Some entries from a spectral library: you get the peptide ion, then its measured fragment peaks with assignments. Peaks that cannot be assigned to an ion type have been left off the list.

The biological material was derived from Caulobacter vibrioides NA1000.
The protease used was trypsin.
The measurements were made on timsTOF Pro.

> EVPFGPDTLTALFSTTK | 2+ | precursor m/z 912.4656
316.188  35 <int. TLT>
426.232  28 <y8-NH3^2>
436.242  25 <y4>
455.228  23 <b4-H2O>
473.238  27 <b4>
512.255  14 <b5-H2O>
514.227  38 <int. PFGPD>
583.311  42 <y5>
676.360  16 <y13^2>
696.397  11 <y6>
767.432  20 <y7>
789.911  13 <y15-NH3^2>
847.950  28 <y16^2>
868.472  57 <y8>
1082.609  26 <y10>
1197.650  11 <y11>
1294.692  24 <y12>
1351.718  62 <y13>
1577.818  49 <y15-H2O>
1595.833  999 <y15>
Conf.: 90%

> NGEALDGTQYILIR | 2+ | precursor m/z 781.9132
258.108  62 <int. GEA>
273.119  28 <a3>
283.103  36 <b3-H2O>
284.087  136 <b3-NH3>
288.202  120 <y2>
301.114  542 <b3>
354.141  86 <b4-H2O>
355.124  192 <b4-NH3>
371.191  28 <int. GEAL>
372.152  488 <b4>
401.287  391 <y3>
450.200  28 <int. GTQY>
457.241  88 <a5>
468.209  132 <b5-NH3>
485.236  150 <b5>
514.371  169 <y4>
582.252  49 <b6-H2O>
583.238  48 <b6-NH3>
600.262  160 <b6>
657.284  29 <b7>
677.435  263 <y5>
758.332  48 <b8>
788.466  28 <y6-NH3>
805.493  256 <y6>
868.376  33 <b9-H2O>
886.392  36 <b9>
906.543  156 <y7>
945.549  48 <y8-H2O>
963.563  663 <y8>
1032.431  32 <b10-NH3>
1049.458  49 <b10>
1060.578  125 <y9-H2O>
1078.590  999 <y9>
1162.537  36 <b11>
1173.660  58 <y10-H2O>
1191.673  401 <y10>
1244.703  60 <y11-H2O>
1262.713  334 <y11>
1391.751  28 <y12>
1430.764  33 <y13-H2O>
1448.774  36 <y13>
1562.819  237 <precursor>
Conf.: 99%

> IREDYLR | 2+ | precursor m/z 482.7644
253.164  30 <b2-NH3>
401.177  13 <int. RED>
451.265  85 <y3>
474.251  17 <precursor-NH3^2>
514.263  182 <b4>
566.294  29 <y4>
649.331  33 <a5>
677.325  99 <b5>
695.336  95 <y5>
762.417  47 <a6>
790.407  36 <b6>
834.414  58 <y6-NH3>
964.523  999 <precursor>
Conf.: 99%

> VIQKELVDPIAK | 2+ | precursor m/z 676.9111
282.180  32 <int. PIA>
341.220  59 <b3>
428.286  376 <y4>
452.286  31 <b4-NH3>
498.301  28 <y9-NH3^2>
499.292  54 <int. IQKE>
543.317  121 <y5>
570.839  129 <y10^2>
598.361  60 <b5>
627.367  34 <y11^2>
642.386  83 <y6>
711.446  52 <b6>
755.460  101 <y7>
810.503  78 <b7>
884.511  143 <y8>
925.534  120 <b8>
1012.606  153 <y9>
1122.638  302 <y10-H2O>
1140.663  138 <y10>
1352.818  999 <precursor>
Conf.: 99%

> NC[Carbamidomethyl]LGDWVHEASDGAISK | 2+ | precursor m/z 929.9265
275.083  19 <b2>
388.168  14 <b3>
475.288  31 <y5>
560.218  25 <b5>
729.269  12 <b6-NH3>
748.388  26 <y8>
845.366  30 <b7>
877.433  11 <y9>
1014.487  16 <y10>
1111.468  17 <b9>
1858.843  999 <precursor>
Conf.: 99%

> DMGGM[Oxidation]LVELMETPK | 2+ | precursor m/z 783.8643
219.079  96 <a2>
244.164  129 <y2>
262.084  54 <int. GGM[Oxidation]>
304.096  125 <b3>
345.216  164 <y3>
361.119  162 <b4>
375.169  125 <int. GGM[Oxidation]L>
444.155  78 <b5-CH4SO>
474.255  277 <y4>
490.138  105 <b5-H2O>
508.154  496 <b5>
557.236  140 <b6-CH4SO>
593.242  250 <a6>
605.297  551 <y5>
621.237  621 <b6>
651.825  96 <y12-H2O^2>
656.308  104 <b7-CH4SO>
692.313  87 <a7>
718.379  508 <y6>
720.311  169 <b7>
829.421  202 <y7-H2O>
847.422  999 <y7>
849.339  91 <b8>
946.488  766 <y8>
962.431  125 <b9>
1059.571  536 <y9>
1093.481  59 <b10>
1256.660  301 <y12-CH4SO>
1320.650  159 <y12>
Conf.: 99%